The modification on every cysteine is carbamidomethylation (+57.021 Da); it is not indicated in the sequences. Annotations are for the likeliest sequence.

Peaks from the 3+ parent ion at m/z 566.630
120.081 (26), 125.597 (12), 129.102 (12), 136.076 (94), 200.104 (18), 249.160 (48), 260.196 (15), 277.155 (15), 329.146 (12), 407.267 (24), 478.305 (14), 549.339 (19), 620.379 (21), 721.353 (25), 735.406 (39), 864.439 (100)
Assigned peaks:
| m/z | ion |
|---|---|
| 260.196 | y(2) +IK |
| 407.267 | y(3) +F |
| 478.305 | y(4) +A |
| 549.339 | y(5) +A |
| 620.379 | y(6) +A |
| 735.406 | y(7) +D |
| 864.439 | y(8) +E |
| 277.155 | b(2) +YL |
| 721.353 | b(7) |
| 129.102 | y(1)-H2O |
| 249.160 | a(2) |
| 200.104 | int(AQ) |
| 329.146 | int(DAAA) |
| 120.081 | immonium F |
| 136.076 | immonium Y |
Ranked matches:
#1 YLSSAQAIEDAAAFIK | very strong
Molecular formula: C77H120N18O25
Monoisotopic mass: 1696.8672 Da
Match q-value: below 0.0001
From protein: Putative serine protease K12H4.7 (K12H4.7, P34528)
Position in protein: 152-167
Protein's organism: Caenorhabditis elegans
Residues the ladder does not order: Y1-L2, S3-A7, I15-K16

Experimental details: Sample source (organism): Caenorhabditis elegans. The sample: material: whole animals, neuronal proteins labelled by TurboID; genotype: pan-neuronal pkc-1(A160E) gain of function; pan-neuronal TurboID; time: young adult; extract: streptavidin-enriched proteins, total peptides. Enzymatic digestion was performed using trypsin. Mass spectrometer: Q Exactive HF. Fragmentation method: HCD.